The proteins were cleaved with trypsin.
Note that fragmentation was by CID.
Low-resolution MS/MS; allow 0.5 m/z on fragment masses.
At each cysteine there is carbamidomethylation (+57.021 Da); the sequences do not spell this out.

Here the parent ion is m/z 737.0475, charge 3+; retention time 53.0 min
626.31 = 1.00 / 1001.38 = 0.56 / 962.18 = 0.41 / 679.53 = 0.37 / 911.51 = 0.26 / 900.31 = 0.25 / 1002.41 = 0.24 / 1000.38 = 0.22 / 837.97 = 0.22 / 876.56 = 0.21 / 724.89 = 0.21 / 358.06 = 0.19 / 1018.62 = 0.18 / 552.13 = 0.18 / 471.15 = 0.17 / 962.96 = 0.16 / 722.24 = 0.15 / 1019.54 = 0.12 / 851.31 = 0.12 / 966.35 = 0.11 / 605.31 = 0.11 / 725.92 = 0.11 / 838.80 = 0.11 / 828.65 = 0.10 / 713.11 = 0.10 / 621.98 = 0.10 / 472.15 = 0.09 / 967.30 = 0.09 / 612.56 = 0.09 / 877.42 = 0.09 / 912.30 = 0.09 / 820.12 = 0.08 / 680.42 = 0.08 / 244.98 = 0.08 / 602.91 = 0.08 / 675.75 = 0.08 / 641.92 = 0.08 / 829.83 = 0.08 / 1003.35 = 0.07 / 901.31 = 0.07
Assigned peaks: [(962.18, "y16^2+"), (679.53, "b12^2+ or y17^3+"), (911.51, "y15^2+"), (837.97, "y14^2+"), (1018.62, "y17^2+"), (552.13, "y4"), (722.24, "y6"), (851.31, "y7"), (966.35, "y8"), (828.65, "b15^2+ or y14-H2O^2+"), (713.11, "y18^3+"), (621.98, "b11^2+"), (612.56, "y10^2+ or b11-H2O^2+"), (641.92, "y16^3+")]
Leading candidate: ATLTFSHLNKEDEGLYTIR at M+1 [good, 90%]
Modified residues: none
Molecular formula: C98H154N26O32
Matched intensity: 35%
Measured neutral mass: 2208.121 Da (M+1 peak)